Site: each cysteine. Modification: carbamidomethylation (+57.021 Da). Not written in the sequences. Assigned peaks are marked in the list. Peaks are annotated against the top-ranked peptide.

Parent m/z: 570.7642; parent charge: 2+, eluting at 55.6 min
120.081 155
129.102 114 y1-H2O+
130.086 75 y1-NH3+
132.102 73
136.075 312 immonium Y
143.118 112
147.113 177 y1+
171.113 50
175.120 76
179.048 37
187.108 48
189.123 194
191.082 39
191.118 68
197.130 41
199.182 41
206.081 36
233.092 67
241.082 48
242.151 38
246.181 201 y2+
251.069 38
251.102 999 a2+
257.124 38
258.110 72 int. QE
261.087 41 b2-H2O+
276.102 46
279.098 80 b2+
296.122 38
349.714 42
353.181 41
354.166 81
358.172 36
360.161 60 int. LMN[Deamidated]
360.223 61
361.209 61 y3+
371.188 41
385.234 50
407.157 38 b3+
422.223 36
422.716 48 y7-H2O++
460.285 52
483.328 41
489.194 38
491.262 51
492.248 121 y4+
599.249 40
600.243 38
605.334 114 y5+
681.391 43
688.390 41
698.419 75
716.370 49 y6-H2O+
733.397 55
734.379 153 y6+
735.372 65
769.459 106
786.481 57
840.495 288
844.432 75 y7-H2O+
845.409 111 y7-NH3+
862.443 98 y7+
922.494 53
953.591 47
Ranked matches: {"DYQELMN[Deamidated]VK": 0.98}
Molecular formula: C49H77N11O18S
Calculated monoisotopic mass: 1139.5169 Da
Explained intensity: 52%
Bond coverage: 7 of 8
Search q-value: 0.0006
Measured neutral mass: 1139.514 Da
Order taken from the database: D1-Y2

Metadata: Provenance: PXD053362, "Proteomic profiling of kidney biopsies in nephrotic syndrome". Species: Homo sapiens. Sample conditions: material: laser-microdissected kidney biopsy tissue (FFPE); clinical group: idiopathic nephrotic syndrome. The peptides come from proteins digested with trypsin. Run on Orbitrap Exploris 480, fragmented with HCD.